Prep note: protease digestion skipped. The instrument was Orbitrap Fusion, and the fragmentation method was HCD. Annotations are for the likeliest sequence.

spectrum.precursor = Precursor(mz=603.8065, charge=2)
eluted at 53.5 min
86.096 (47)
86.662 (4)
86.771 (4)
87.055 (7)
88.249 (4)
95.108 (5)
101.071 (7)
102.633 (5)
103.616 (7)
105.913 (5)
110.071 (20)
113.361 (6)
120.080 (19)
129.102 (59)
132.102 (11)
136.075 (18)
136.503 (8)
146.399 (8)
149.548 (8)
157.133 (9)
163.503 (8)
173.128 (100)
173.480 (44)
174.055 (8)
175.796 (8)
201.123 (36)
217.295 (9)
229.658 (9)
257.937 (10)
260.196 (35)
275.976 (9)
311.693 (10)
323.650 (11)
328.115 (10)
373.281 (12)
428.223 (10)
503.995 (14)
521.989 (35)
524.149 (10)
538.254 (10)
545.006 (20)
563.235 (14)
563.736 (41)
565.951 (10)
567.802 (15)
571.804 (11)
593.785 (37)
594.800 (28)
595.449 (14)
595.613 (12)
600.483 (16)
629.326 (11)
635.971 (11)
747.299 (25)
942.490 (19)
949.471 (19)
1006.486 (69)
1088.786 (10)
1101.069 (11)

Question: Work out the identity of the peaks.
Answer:
- 132.102: y1 +L
- 260.196: y2 +K
- 373.281: y3 +I
- 949.471: y8
- 1006.486: y9 +G
- 201.123: b2 +SL
- 538.254: b10²⁺
- 942.490: y9-CH4SO
- 173.128: a2
- 571.804: parent-CH4SO²⁺
- 594.800: parent-H2O²⁺
- 86.096: L/I immonium
- 101.071: Q immonium

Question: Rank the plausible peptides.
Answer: SLGGQM[+15.9949]EDIKL (confidence 99%)

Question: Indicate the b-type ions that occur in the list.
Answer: b2 and b10.

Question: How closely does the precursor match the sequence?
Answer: By calculation the m/z is 603.8054, which means an error of +1.9 ppm.